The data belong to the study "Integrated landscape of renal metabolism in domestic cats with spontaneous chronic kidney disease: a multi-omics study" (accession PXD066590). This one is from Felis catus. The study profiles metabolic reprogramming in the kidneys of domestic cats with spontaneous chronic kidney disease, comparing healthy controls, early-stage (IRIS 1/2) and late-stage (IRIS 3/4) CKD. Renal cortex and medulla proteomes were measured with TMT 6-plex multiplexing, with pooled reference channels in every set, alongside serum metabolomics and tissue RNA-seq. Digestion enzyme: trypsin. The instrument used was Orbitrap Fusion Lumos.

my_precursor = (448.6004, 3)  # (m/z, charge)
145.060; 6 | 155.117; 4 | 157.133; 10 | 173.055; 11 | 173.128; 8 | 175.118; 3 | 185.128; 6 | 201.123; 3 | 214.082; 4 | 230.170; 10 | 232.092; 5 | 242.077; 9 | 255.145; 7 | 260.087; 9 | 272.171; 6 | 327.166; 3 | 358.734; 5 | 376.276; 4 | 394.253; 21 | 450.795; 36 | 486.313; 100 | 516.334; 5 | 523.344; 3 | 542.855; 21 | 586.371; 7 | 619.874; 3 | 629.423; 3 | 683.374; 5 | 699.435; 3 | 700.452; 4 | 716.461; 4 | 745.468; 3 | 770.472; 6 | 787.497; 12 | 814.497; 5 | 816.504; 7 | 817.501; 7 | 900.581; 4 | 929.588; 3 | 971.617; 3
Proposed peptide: DGSIAIASK[TMT6plex]PR, 99%
Chemical formula: C55[13C]4H103N16[15N]O18; Precursor error: +1.6 ppm; Share of listed intensity explained: 85%; Bonds covered: 9 of 10; Protein: Succinyl-CoA:3-ketoacid-coenzyme A transferase (OXCT1, A0ABI7Z1F6); Observed mass: 1342.779 Da
Ions assigned: 175.118 y1; 272.171 y2; 629.423 y3; 716.461 y4; 358.734 y4^2+; 787.497 y5; 394.253 y5^2+; 900.581 y6; 450.795 y6^2+; 971.617 y7; 486.313 y7^2+; 542.855 y8^2+; 586.371 y9^2+; 173.055 b2; 260.087 b3; 255.145 y2-NH3; 699.435 y4-NH3; 770.472 y5-NH3; 242.077 b3-H2O; 145.060 a2; 232.092 a3; 157.133 int IA-CO; 173.128 int SI-CO; 185.128 int IA; 201.123 int SI; 516.334 int ASK[TMT6plex]; 230.170 tag ion